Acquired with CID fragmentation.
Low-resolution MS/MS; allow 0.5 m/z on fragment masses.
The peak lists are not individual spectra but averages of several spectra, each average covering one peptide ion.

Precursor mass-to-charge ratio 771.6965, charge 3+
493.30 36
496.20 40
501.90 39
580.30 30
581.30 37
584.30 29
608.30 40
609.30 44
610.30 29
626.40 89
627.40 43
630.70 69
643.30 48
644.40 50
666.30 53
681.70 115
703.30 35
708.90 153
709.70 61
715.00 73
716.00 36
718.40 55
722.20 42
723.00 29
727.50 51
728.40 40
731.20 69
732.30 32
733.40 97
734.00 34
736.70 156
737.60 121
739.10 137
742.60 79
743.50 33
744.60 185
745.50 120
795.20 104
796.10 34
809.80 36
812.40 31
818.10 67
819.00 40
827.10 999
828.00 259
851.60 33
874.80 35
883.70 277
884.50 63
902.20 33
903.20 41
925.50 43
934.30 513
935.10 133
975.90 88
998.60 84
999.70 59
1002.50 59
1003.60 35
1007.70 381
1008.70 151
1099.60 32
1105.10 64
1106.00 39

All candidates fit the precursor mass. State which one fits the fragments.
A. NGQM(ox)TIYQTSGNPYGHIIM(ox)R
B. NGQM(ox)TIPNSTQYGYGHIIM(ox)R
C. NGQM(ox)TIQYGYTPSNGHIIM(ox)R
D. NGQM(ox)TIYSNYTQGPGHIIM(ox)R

Answer: A
The b and y ions that match come to 11 for A, 7 for B, 7 for C and 8 for D.

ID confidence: 0.99
Marked peaks:
m/z 643.30: b6-H2O
m/z 681.70: y12++
m/z 827.10: y14++
m/z 883.70: y15++ or b16++
m/z 934.30: y16++
m/z 998.60: y17-H2O++
m/z 1002.50: y8
m/z 1003.60: y8 iso1
m/z 1007.70: y17++